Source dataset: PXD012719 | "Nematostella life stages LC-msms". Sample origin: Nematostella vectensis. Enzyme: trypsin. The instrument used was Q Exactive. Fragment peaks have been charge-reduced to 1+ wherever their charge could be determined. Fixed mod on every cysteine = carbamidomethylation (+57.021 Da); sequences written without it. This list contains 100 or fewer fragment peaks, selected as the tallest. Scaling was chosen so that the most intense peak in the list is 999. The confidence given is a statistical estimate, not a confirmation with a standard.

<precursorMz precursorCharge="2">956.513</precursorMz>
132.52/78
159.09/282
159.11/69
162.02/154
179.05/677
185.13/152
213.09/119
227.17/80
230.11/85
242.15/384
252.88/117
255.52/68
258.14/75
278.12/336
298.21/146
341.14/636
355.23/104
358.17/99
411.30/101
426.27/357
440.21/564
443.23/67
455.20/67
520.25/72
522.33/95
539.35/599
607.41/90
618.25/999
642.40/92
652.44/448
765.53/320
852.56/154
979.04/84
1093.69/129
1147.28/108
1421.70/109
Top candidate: AIIQLILSQLSNPDQVC
Chance of being right: 0.99
PTMs: only the fixed ones
Molecular formula: C83H142N22O27S
Share of listed intensity explained: 77%
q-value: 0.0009
Measured neutral mass: 1911.011 Da
Termini: one end was not made by the enzyme
Residues the ladder does not order: A1-I2, Q9-N12, P13-Q15
Ions assigned: y1 at 179.05; y2 at 278.12; y5 at 618.25; b2 at 185.13; b3 at 298.21; b4 at 426.27; b5 at 539.35; b6 at 652.44; b7 at 765.53; b8 at 852.56; b5-NH3 at 522.33; PD internal at 213.09; II internal at 227.17; IQ internal at 242.15; PDQ internal at 341.14; IIQ internal at 355.23; PDQV internal at 440.21; QLSN internal at 443.23